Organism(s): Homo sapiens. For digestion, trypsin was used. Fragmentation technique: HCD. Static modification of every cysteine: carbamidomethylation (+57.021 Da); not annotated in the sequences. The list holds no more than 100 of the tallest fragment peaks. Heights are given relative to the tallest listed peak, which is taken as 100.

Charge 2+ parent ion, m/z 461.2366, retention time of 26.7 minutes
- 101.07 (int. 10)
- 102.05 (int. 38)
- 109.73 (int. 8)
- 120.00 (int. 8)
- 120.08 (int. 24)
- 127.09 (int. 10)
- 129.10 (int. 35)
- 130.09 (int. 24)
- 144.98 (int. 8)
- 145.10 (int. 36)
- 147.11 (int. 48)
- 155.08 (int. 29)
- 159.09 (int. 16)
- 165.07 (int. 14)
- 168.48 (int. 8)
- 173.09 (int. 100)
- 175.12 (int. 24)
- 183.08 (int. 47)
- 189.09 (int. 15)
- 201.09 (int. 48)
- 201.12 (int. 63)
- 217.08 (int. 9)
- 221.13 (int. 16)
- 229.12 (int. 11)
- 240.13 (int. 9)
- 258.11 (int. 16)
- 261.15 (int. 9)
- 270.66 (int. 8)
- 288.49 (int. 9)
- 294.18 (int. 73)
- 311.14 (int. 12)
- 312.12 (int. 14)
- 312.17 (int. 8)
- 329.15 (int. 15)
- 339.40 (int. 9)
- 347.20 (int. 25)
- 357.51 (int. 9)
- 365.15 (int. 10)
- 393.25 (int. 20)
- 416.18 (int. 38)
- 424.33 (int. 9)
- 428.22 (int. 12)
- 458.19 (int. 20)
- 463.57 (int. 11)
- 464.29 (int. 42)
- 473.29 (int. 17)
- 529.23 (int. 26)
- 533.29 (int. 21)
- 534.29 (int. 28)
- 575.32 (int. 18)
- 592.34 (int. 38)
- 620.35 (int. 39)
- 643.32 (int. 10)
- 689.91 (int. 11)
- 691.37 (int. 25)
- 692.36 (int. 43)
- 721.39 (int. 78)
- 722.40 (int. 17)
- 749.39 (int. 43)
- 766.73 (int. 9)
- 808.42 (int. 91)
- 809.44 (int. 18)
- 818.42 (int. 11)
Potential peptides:
- (+42.01)-ASEQAVFK, 99%
Mods: acetylation on the N-terminus; Chemical formula: C41H64N10O14; Organism: Homo sapiens
Fragment ions:
173.09  a2
808.42  y7
721.39  y6
294.18  y2
201.09  b2
147.11  y1
183.08  b2-H2O
464.29  y4
102.05  imm(E)
592.34  y5
416.18  internal-SEQA
129.10  y1-H2O
130.09  y1-NH3
120.08  imm(F)
393.25  y3
258.11  internal-EQ
101.07  imm(Q)